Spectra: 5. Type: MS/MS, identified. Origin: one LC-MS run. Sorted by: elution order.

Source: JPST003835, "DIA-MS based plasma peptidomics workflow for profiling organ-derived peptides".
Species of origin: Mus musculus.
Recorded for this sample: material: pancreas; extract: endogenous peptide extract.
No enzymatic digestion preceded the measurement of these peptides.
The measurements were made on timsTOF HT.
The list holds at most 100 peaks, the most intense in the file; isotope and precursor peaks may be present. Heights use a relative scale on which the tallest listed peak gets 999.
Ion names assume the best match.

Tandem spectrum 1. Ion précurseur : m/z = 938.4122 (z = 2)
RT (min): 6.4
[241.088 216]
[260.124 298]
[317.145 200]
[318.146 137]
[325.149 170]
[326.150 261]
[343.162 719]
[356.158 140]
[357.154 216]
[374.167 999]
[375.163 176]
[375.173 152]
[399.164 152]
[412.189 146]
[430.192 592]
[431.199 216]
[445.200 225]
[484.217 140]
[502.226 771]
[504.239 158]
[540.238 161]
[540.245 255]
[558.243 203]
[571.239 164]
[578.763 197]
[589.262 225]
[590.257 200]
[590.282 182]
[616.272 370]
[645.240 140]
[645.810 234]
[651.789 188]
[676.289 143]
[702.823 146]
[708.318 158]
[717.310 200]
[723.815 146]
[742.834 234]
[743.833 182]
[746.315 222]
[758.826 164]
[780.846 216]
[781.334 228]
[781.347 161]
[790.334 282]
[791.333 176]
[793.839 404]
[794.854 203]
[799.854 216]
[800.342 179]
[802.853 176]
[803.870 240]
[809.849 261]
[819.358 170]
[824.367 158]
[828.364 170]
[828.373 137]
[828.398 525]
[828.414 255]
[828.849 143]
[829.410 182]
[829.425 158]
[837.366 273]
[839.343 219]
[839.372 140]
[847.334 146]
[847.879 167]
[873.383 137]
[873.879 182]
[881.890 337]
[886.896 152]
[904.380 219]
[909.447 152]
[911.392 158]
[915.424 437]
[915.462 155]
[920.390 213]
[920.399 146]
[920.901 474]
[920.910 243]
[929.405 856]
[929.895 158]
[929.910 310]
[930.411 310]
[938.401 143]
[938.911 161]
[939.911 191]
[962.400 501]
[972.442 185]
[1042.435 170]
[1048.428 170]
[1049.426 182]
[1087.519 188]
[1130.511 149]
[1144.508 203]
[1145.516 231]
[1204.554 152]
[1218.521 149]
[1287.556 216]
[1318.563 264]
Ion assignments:
m/z 260.12: y3
m/z 317.15: y4
m/z 374.17: y5
m/z 445.20: y6
m/z 502.23: y7
m/z 589.26: y8
m/z 676.29: y9
m/z 790.33: y11
m/z 904.38: y13
m/z 1048.43: y15
m/z 1204.55: y16
m/z 1318.56: y18
m/z 723.82: y19(2+)
m/z 802.85: y21(2+)
m/z 881.89: y23(2+)
m/z 343.16: b4
m/z 430.19: b5
m/z 558.24: b6
m/z 828.40: b9
m/z 915.42: b10
m/z 972.44: b11
m/z 1287.56: b16
m/z 837.37: b22(2+)
m/z 356.16: y5-18
m/z 484.22: y7-18
m/z 571.24: y8-18
m/z 758.83: y20-17(2+)
m/z 793.84: y21-18(2+)
m/z 873.38: y23-17(2+)
m/z 325.15: b4-18
m/z 412.19: b5-18
m/z 540.24: b6-18
m/z 742.83: b19-18(2+)
m/z 799.85: b21-18(2+)
m/z 800.34: b21-17(2+)
m/z 828.36: b22-18(2+)
m/z 828.85: b22-17(2+)
m/z 929.41: prec-18(2+)
m/z 929.90: prec-17(2+)
m/z 375.17: y5 isotope
m/z 431.20: b5 isotope
m/z 791.33: y11 isotope
m/z 873.88: y23-17(2+) isotope
m/z 929.91: prec-18(2+) isotope
m/z 930.41: prec-18(2+) 2nd isotope
m/z 1049.43: y15 isotope
Best hit: [Acetyl]-AASASQGGRSGGGGGSSGAGGGPS - 99%
Monoisotopic mass: 1874.8103 Da
From protein: Signal peptidase complex subunit 2 (Spcs2, Q9CYN2)
Position in protein: 2-25

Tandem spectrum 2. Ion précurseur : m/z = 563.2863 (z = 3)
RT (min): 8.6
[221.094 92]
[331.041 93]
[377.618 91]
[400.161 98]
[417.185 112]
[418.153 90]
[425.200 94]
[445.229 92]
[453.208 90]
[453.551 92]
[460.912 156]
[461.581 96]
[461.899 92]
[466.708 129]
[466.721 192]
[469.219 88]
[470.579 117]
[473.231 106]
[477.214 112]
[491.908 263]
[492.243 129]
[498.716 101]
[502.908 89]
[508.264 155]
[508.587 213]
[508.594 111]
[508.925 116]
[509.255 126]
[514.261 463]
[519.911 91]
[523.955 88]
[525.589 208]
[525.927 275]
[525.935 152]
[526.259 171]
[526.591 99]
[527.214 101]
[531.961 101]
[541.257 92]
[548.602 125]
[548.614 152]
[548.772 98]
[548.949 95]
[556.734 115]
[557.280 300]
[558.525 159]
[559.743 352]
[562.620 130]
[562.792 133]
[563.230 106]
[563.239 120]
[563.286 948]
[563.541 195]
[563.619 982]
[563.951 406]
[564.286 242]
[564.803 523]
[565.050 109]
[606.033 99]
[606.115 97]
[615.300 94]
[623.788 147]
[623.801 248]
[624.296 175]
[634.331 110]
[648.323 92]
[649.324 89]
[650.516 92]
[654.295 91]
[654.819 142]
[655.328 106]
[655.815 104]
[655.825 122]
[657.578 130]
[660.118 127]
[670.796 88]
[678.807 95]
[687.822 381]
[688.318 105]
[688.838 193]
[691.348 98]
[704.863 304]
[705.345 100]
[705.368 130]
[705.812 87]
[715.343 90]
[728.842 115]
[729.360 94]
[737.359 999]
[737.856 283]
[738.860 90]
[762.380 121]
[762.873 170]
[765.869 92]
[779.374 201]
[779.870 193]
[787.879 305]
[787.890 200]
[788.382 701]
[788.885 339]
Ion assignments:
m/z 417.19: y3
m/z 466.72: y7(2+)
m/z 559.74: y9(2+)
m/z 623.79: y10(2+)
m/z 687.82: y11(2+)
m/z 737.36: y12(2+)
m/z 491.91: y12(3+)
m/z 787.88: y13(2+)
m/z 525.59: y13(3+)
m/z 704.86: b12(2+)
m/z 400.16: y3-17
m/z 678.81: y11-18(2+)
m/z 728.84: y12-17(2+)
m/z 779.37: y13-17(2+)
m/z 557.28: prec-18(3+)
m/z 563.29: prec(3+)
m/z 492.24: y12(3+) isotope
m/z 525.93: y13(3+) isotope
m/z 526.26: y13(3+) 2nd isotope
m/z 526.59: y13(3+) 3rd isotope
m/z 563.62: prec(3+) isotope
m/z 563.95: prec(3+) 2nd isotope
m/z 564.29: prec(3+) 3rd isotope
m/z 688.32: y11(2+) isotope
m/z 705.37: b12(2+) isotope
m/z 737.86: y12(2+) isotope
m/z 779.87: y13-17(2+) isotope
Best hit: ITVQKGEERTEHNF - 99%
Monoisotopic mass: 1686.8325 Da
From protein: Inactive pancreatic lipase-related protein 1 (Pnliprp1, Q5BKQ4)
Position in protein: 437-450

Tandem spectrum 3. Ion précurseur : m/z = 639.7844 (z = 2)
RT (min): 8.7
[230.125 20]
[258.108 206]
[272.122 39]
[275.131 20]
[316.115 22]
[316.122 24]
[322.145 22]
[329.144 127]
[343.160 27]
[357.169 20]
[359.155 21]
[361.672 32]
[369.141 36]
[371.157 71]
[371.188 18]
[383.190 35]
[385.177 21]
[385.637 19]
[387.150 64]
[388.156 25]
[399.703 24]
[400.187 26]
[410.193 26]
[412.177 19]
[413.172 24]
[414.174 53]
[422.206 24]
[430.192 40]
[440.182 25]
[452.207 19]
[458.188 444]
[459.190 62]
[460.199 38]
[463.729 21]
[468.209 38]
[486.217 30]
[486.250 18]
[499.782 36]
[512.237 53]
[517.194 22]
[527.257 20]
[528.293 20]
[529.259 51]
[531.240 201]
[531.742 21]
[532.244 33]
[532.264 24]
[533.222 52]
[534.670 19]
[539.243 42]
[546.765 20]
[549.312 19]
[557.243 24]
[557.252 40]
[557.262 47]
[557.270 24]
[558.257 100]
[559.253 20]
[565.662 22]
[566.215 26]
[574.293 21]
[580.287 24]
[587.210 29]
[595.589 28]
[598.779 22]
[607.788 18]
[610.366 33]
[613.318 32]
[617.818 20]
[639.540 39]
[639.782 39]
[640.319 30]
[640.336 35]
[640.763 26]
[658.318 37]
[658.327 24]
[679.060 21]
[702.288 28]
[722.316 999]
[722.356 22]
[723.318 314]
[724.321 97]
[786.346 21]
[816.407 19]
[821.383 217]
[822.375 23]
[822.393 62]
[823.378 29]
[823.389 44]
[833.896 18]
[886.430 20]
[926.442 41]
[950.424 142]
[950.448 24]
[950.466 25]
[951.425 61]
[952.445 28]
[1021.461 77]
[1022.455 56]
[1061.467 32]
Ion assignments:
m/z 722.32: y6
m/z 821.38: y7
m/z 950.42: y8
m/z 1021.46: y9
m/z 258.11: b3
m/z 329.14: b4
m/z 458.19: b5
m/z 557.25: b6
m/z 557.26: b11(2+)
m/z 658.32: y6-64
m/z 886.43: y8-64
m/z 539.24: b6-18
m/z 430.19: a5
m/z 529.26: a6
m/z 607.79: prec-64(2+)
m/z 639.78: prec(2+)
m/z 272.12: internal AAE
m/z 343.16: internal AAAE
m/z 557.27: internal PSRDT
m/z 459.19: b5 isotope
m/z 723.32: y6 isotope
m/z 724.32: y6 2nd isotope
m/z 822.39: y7 isotope
m/z 823.39: y7 2nd isotope
m/z 951.43: y8 isotope
Best hit: DAAAEVPSRDTM[Oxidation] - 90%
Monoisotopic mass: 1277.5558 Da
From protein: Chromogranin-A (Chga, P26339)
Position in protein: 139-150

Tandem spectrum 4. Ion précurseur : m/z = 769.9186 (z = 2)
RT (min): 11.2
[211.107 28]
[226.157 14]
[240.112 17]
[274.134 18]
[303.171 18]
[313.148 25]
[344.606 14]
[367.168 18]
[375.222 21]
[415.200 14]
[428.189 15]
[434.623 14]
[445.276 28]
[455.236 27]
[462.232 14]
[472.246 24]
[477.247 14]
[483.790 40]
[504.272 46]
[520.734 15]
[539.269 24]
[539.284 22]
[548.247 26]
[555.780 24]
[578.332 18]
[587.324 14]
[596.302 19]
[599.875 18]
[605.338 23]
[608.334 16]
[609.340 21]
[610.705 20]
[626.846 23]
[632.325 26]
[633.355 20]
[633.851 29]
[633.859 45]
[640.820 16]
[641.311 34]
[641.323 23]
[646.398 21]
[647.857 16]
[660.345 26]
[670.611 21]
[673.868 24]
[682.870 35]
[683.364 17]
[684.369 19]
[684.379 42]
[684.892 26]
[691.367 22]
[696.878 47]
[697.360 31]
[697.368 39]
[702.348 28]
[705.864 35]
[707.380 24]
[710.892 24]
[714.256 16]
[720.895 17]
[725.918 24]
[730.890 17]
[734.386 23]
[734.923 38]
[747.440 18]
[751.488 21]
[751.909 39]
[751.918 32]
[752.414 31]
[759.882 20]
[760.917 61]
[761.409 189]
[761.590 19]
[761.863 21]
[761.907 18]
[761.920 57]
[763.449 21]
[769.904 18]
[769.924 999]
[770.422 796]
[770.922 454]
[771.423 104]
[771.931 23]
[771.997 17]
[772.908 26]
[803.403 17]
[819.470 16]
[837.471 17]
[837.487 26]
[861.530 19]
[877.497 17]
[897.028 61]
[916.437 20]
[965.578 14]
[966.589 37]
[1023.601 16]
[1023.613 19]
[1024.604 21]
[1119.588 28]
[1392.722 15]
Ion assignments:
m/z 445.28: y4
m/z 608.33: y5
m/z 837.49: y7
m/z 965.58: y8
m/z 633.36: y11(2+)
m/z 702.35: b7
m/z 803.40: b8
m/z 1392.72: b13
m/z 696.88: b13(2+)
m/z 819.47: y7-18
m/z 313.15: b4-18
m/z 539.27: b10-17(2+)
m/z 596.30: b11-17(2+)
m/z 760.92: prec-18(2+)
m/z 761.41: prec-17(2+)
m/z 769.92: prec(2+)
m/z 462.23: internal YNAL
m/z 477.25: internal KYNA
m/z 633.85: y11(2+) isotope
m/z 761.91: prec-17(2+) isotope
m/z 770.42: prec(2+) isotope
m/z 770.92: prec(2+) 2nd isotope
m/z 771.42: prec(2+) 3rd isotope
Best hit: ATTGWGKTKYNALK - 99%
Monoisotopic mass: 1537.8253 Da

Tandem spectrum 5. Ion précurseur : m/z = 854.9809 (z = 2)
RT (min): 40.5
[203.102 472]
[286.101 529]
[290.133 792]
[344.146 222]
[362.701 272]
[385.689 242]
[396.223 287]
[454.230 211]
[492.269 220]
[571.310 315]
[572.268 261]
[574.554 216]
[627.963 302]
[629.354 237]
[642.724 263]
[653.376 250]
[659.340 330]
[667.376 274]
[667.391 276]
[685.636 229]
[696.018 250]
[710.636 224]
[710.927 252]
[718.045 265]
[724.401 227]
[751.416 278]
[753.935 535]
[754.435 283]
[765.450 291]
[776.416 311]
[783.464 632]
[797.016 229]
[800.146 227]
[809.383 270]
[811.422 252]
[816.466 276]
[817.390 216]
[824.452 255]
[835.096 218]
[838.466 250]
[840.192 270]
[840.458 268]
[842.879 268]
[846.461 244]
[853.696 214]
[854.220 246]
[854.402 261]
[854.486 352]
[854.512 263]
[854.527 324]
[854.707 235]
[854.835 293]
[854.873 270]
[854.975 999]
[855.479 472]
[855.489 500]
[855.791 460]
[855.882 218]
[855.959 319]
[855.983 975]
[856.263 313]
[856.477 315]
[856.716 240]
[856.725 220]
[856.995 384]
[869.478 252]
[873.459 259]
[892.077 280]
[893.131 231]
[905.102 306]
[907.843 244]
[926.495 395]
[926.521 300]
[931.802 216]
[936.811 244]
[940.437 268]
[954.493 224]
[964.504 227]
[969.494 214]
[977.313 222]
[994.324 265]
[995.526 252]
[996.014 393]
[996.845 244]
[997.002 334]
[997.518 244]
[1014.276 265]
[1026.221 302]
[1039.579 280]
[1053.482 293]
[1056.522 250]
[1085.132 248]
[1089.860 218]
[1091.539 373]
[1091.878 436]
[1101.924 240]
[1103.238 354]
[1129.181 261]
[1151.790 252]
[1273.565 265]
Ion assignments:
m/z 203.10: y2
m/z 290.13: y3
m/z 659.34: y6
m/z 869.48: y8
m/z 926.50: y9
m/z 1039.58: y10
m/z 571.31: b5
m/z 783.46: b7
m/z 753.94: b14(2+)
m/z 454.23: b4-18
m/z 765.45: b7-18
m/z 846.46: prec-17(2+)
m/z 854.98: prec(2+)
m/z 754.44: b14(2+) isotope
m/z 855.48: prec(2+) isotope
Best hit: EKVDVVLGPIQLQSPS - 99%
Monoisotopic mass: 1707.9407 Da
From protein: Scavenger receptor cysteine-rich domain-containing protein DMBT1 (Dmbt1, Q60997)
Position in protein: 2009-2024